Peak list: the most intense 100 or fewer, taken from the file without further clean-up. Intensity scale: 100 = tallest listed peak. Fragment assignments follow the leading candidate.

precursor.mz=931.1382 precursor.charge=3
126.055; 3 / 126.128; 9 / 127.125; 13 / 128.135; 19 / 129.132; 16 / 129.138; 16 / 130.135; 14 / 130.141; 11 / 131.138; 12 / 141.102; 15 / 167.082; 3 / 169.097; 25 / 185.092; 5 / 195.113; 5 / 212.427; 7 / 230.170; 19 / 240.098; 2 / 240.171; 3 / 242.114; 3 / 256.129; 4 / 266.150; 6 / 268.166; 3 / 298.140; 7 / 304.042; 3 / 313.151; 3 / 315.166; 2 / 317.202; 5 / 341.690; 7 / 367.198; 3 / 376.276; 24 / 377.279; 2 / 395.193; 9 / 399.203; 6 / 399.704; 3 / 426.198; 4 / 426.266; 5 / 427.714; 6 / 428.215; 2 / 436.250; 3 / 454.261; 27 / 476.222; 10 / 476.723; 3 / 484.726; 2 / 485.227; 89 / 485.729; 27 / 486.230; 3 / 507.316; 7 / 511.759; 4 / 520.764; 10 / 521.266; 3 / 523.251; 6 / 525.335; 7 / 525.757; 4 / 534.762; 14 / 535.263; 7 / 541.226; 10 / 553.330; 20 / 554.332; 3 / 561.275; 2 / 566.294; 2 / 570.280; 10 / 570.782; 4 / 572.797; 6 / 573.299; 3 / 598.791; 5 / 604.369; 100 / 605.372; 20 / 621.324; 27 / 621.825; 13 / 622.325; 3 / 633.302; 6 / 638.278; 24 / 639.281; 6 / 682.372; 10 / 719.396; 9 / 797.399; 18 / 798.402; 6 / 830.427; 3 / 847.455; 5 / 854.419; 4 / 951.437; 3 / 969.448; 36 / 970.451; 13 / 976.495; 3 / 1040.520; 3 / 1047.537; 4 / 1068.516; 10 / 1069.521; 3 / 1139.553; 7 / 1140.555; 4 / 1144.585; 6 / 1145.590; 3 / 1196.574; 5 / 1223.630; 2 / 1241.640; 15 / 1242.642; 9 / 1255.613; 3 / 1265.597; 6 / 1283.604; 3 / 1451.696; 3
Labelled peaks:
126.128 → reporter
127.125 → reporter
128.135 → reporter
129.132 → reporter
129.138 → reporter
130.135 → reporter
130.141 → reporter
131.138 → reporter
141.102 → internal PA-CO
167.082 → internal SP-H2O
169.097 → internal PA
185.092 → internal SP
195.113 → internal PP
230.170 → whole tag
242.114 → internal GSP
256.129 → internal SPA
266.150 → internal PPA
268.166 → b3-H2O++
298.140 → internal PAE
313.151 → internal AGSP
315.166 → internal VAGS
317.202 → b1+
341.690 → b4++
376.276 → y1+
377.279 → y1+ isotope
395.193 → internal PPAE
399.203 → b5++
399.704 → b5++ isotope
426.198 → internal PAEQ
426.266 → a2+
427.714 → b6++
428.215 → b6++ isotope
436.250 → b2-H2O+
454.261 → b2+
476.222 → b7-H2O++
476.723 → b7-H2O++ isotope
485.227 → b7++
485.729 → b7++ isotope
486.230 → b7++ 2nd isotope
507.316 → y2+
523.251 → internal PPAEQ
525.335 → a3+
525.757 → b8-H2O++
534.762 → b8++
535.263 → b8++ isotope
541.226 → internal PAEQD
553.330 → b3+
554.332 → b3+ isotope
561.275 → b9-H2O++
570.280 → b9++
570.782 → b9++ isotope
572.797 → y8++
573.299 → y8++ isotope
598.791 → b10++
604.369 → y3+
605.372 → y3+ isotope
621.324 → y9++
621.825 → y9++ isotope
622.325 → y9++ 2nd isotope
633.302 → b11-H2O++
638.278 → internal PPAEQD
639.281 → internal PPAEQD isotope
682.372 → b4+
719.396 → y4+
797.399 → b5+
798.402 → b5+ isotope
830.427 → y5-NH3+
847.455 → y5+
854.419 → b6+
951.437 → b7-H2O+
969.448 → b7+
970.451 → b7+ isotope
976.495 → y6+
1040.520 → a8+
1047.537 → y7+
1068.516 → b8+
1069.521 → b8+ isotope
1139.553 → b9+
1140.555 → b9+ isotope
1144.585 → y8+
1145.590 → y8+ isotope
1196.574 → b10+
1223.630 → y9-H2O+
1241.640 → y9+
1242.642 → y9+ isotope
1255.613 → a11+
1265.597 → b11-H2O+
1283.604 → b11+
1451.696 → b13+
First choice: (tmt)-SHVEDGDVAGSPAVPPAEQDPMK(tmt) [99%]
Mods: a TMT 6/10/11-plex tag on the N-terminus and a TMT 6/10/11-plex tag on K23
Elemental formula: C114[13C]8H193N29[15N]2O41S
Theoretical neutral mass: 2790.3900 Da
Mass error: +1.0 ppm
Share of listed intensity explained: 96%
Backbone bonds with an ion: 21 of 22
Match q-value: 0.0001
Protein's organism: Mus musculus
Precursor neutral mass: 2790.393 Da

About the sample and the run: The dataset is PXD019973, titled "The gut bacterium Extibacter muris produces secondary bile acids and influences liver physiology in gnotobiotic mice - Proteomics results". The biological source of the sample is Mus musculus. Sample details: material: liver. Proteolytic enzyme: trypsin. The mass spectrometer used for acquisition was Q Exactive HF.